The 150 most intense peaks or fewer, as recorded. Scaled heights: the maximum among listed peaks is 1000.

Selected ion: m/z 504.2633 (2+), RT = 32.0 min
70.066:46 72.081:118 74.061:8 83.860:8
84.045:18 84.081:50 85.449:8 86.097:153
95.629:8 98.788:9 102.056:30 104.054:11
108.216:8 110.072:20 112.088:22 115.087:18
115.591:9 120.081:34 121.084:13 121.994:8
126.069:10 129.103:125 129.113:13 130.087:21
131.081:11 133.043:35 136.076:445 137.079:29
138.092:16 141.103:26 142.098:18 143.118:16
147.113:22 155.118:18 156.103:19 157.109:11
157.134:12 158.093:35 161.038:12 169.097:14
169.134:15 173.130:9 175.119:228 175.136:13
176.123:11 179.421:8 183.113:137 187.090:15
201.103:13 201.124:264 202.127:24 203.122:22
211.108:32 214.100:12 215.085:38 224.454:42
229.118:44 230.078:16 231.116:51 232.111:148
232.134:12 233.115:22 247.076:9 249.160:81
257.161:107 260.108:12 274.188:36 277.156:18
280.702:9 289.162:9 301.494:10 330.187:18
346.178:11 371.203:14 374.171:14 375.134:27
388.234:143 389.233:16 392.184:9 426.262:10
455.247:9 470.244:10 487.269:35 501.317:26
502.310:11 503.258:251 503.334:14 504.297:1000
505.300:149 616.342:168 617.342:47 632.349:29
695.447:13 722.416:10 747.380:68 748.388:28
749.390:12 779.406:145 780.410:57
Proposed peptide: EVYLDNVR (0.95)
Monoisotopic mass: 1006.5084 Da | Precursor mass error: +3.7 ppm | Intensity explained: 44% | Cleavages seen: 5 of 7 | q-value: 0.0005 | Protein match: Acyl-CoA dehydrogenase (OGH68_13950, A0ABY6I660) | Protein positions: 217-224
Matched peaks: 136.08 is imm. Y, 201.12 is a2, 175.12 is y1, 616.34 is y5, 86.10 is imm. L/I, 779.41 is y6, 388.23 is y3, 72.08 is imm. V, 257.16 is y2-NH3, 249.16 is internal-YL-CO, 780.41 is y6 iso1, 617.34 is y5 iso1, 229.12 is b2, 274.19 is y2, 158.09 is y1-NH3, 211.11 is b2-H2O, 102.06 is a1, 137.08 is imm. Y iso1, 202.13 is a2 iso1, 112.09 is imm. R-NH3, 84.05 is imm. E-H2O, 277.16 is internal-YL, 230.08 is internal-DN, 374.17 is b3-H2O, 371.20 is y3-NH3, 129.11 is imm. R, 157.11 is y1-H2O, 176.12 is y1 iso1, 392.18 is b3

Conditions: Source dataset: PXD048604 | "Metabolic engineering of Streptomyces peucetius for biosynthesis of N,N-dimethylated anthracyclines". The sample was obtained from Streptomyces peucetius subsp. caesius. enzyme=trypsin. The measurements used Q Exactive HF as the mass spectrometer and HCD for fragmentation.